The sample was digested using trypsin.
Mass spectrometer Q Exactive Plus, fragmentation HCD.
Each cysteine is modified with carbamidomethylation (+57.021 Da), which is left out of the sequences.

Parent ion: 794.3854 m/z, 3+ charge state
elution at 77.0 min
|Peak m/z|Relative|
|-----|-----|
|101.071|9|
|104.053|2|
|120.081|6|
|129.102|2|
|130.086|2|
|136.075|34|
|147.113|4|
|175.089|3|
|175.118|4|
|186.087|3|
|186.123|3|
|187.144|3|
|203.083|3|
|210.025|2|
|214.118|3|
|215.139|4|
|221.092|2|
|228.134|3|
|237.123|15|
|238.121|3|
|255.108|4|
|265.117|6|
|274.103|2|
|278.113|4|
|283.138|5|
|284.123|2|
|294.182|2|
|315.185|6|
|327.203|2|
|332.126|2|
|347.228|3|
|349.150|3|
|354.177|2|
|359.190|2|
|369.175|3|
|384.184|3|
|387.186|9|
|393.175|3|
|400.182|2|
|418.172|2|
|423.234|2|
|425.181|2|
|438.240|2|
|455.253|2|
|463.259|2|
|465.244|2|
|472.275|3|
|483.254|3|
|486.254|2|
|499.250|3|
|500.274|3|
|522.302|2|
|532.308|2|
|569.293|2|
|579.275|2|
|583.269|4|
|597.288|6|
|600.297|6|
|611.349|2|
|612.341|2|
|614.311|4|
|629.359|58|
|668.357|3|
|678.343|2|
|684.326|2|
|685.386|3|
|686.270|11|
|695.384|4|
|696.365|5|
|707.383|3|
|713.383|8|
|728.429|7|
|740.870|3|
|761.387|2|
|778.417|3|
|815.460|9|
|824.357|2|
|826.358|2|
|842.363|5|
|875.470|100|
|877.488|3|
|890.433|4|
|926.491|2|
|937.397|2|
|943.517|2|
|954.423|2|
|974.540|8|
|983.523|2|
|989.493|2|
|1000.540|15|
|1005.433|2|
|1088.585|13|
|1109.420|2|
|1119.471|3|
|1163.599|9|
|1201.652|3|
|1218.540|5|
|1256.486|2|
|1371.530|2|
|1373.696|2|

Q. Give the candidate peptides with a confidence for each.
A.
1. TYQSTNFYNVYGQSVPGQTVK (prob. 99%)

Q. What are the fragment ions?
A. y1 = 147.11, y3 = 347.23, y5 = 532.31, y6 = 629.36, y6^2 = 315.19, y7 = 728.43, y8 = 815.46, y9 = 943.52, y10 = 1000.54, y11 = 1163.60, b2 = 265.12, b3 = 393.18, b7 = 842.36, b8 = 1005.43, b9 = 1119.47, b10 = 1218.54, y1-18 = 129.10, y1-17 = 130.09, y6-18 = 611.35, y9-17 = 926.49, y9-18^2 = 463.26, y14-18^2 = 761.39, b7-18 = 824.36, a2 = 237.12, internal PGQ = 283.14, internal YGQ = 349.15, internal PGQT = 384.18, internal NFY = 425.18, internal PGQTV = 483.25, Imm-Q = 101.07, Imm-F = 120.08, Imm-Y = 136.08

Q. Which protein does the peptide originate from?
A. HMA domain-containing protein (AXG93_3960s1490, A0A176VH26), residues 165 to 185 (other genes whose proteins hold it: 1).

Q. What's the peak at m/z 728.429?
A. At m/z 728.429: y7, corresponding to the last 7 residues (VPGQTVK), charge 1+.

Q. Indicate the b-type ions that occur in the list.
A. b2, b3, b7, b8, b9 and b10.

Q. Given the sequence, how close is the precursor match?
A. With a calculated m/z of 794.3851, the error comes to +0.3 ppm.